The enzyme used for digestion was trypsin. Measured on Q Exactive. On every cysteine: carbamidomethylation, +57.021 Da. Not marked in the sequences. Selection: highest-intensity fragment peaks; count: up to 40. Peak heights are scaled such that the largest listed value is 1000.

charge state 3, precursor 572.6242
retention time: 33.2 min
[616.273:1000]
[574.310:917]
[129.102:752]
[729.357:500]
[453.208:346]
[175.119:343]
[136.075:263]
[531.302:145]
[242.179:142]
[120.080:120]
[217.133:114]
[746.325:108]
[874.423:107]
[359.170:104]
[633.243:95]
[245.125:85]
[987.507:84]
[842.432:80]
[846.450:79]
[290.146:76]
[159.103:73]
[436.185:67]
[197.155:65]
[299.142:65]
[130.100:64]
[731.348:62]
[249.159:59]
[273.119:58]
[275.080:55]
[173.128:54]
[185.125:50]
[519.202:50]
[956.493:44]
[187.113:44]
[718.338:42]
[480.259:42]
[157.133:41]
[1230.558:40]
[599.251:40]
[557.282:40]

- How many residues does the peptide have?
  Peptide length = 13 residues.

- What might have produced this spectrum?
  LKPFNCNLLYYDR
P(correct): 0.98
Close rivals: none

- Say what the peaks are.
  175.119 = y(1) | 290.146 = y(2) | 453.208 = y(3) | 616.273 = y(4) | 729.357 = y(5) | 842.432 = y(6) | 1230.558 = y(9) | 874.423 = b(7) | 987.507 = b(8) | 273.119 = y(2)-NH3 | 436.185 = y(3)-NH3 | 599.251 = y(4)-NH3 | 275.080 = int(NC) | 359.170 = int(PFN) | 519.202 = int(PFNC) | 633.243 = int(PFNCN) | 746.325 = int(PFNCNL) | 120.080 = immonium F | 136.075 = immonium Y

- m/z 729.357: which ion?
  Peak at m/z 729.357, assigned y(5): the last 5 residues (LYYDR), charge 1+.

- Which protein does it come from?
  Formate dehydrogenase, mitochondrial (GSMUA_204030.1, A0A804I759, Musa acuminata), residues 215 to 227.

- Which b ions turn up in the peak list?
  b7 and b8.

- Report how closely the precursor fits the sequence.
  The calculated m/z is 572.6240, so the error is +0.4 ppm.